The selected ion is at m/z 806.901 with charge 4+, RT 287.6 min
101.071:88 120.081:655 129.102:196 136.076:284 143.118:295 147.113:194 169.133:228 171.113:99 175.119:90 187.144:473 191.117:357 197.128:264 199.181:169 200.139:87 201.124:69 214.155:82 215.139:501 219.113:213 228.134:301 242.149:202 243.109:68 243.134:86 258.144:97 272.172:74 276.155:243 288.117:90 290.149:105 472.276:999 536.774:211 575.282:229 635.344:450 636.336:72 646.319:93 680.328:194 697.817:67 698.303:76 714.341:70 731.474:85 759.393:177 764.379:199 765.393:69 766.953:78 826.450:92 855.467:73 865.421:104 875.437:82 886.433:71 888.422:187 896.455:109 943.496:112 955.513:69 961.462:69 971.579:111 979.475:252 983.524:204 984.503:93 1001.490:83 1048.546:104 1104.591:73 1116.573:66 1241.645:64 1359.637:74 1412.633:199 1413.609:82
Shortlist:
1) AFAGDIANQLATDAVQILGGN(+0.98)GFNTEYPVEK [98%]
Mods: deamidation on N21
Chemical formula: C143H218N36O49
Calculated mass: 3223.5673 Da
Cleavages seen: 12 of 30
Protein's organism: Homo sapiens
Order not shown by the fragments: A1-F2, G4-I6, N8-Q9, L10-L18, G19-F23, N24-T25, P28-V29
Annotation:
101.071 88 immonium Q
120.081 655 immonium F
129.102 196 y(1)-H2O
136.076 284 immonium Y
143.118 295 internal-AV-CO
147.113 194 y(1)
169.133 228 internal-PV-CO
171.113 99 internal-AV
175.119 90 none
187.144 473 none
191.117 357 a(2)
197.128 264 internal-PV
199.181 169 none
200.139 87 internal-VQ-CO
201.124 69 none
214.155 82 internal-QL-CO
215.139 501 none
219.113 213 b(2)
228.134 301 internal-VQ
242.149 202 internal-QL
243.109 68 internal-NQ
243.134 86 none
258.144 97 y(2)-H2O
272.172 74 none
276.155 243 y(2)
288.117 90 internal-ATD
290.149 105 b(3)
472.276 999 y(4)
536.774 211 none
575.282 229 b(6)
635.344 450 y(5)
636.336 72 none
646.319 93 b(7)
680.328 194 none
697.817 67 y(13)-H2O²⁺
698.303 76 y(13)-NH3²⁺
714.341 70 none
731.474 85 none
759.393 177 none
764.379 199 y(6)
765.393 69 none
766.953 78 none
826.450 92 none
855.467 73 none
865.421 104 none
875.437 82 none
886.433 71 none
888.422 187 b(9)
896.455 109 none
943.496 112 none
955.513 69 none
961.462 69 y(8)-H2O
971.579 111 none
979.475 252 y(8)
983.524 204 none
984.503 93 none
1001.490 83 none
1048.546 104 none
1104.591 73 none
1116.573 66 none
1241.645 64 none
1359.637 74 none
1412.633 199 y(13)
1413.609 82 none

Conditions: The sample originates from Homo sapiens. Sample details: material: ejaculated spermatozoa. Proteins were digested with trypsin. Fragmentation = HCD.